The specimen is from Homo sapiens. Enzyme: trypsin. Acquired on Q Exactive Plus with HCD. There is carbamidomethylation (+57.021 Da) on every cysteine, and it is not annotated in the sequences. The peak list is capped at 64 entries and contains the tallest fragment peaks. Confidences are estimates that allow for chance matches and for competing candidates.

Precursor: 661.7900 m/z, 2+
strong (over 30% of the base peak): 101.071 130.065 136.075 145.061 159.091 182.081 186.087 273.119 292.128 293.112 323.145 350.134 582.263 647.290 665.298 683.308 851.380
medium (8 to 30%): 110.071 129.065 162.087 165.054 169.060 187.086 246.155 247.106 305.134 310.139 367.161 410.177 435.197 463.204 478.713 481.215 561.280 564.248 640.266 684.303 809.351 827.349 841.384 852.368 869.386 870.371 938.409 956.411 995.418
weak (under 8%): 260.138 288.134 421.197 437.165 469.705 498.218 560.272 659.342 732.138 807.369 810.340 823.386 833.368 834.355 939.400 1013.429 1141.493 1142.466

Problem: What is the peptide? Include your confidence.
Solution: NAHSATTWSGQY
Match probability: 99%

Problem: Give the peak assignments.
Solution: 101.07: imm. Q, 110.07: imm. H, 136.08: imm. Y, 145.06: internal SG, 159.09: imm. W, 169.06: b2-NH3, 182.08: y1, 186.09: b2, 260.14: internal TW-CO, 273.12: internal SGQ, 288.13: internal TW, 292.13: y2-H2O, 293.11: y2-NH3, 305.13: b3-H2O, 310.14: y2, 323.15: b3, 350.13: y3-NH3, 367.16: y3, 410.18: b4, 435.20: b8++, 437.17: y4-NH3, 463.20: b5-H2O, 469.71: b9-H2O++, 478.71: b9++, 481.22: b5, 498.22: b10-H2O++, 564.25: b6-H2O, 582.26: b6, 640.27: y5, 665.30: b7-H2O, 683.31: b7, 851.38: b8-H2O, 852.37: b8-NH3, 869.39: b8, 938.41: b9-H2O, 939.40: b9-NH3, 956.41: b9, 995.42: b10-H2O, 1013.43: b10, 1141.49: b11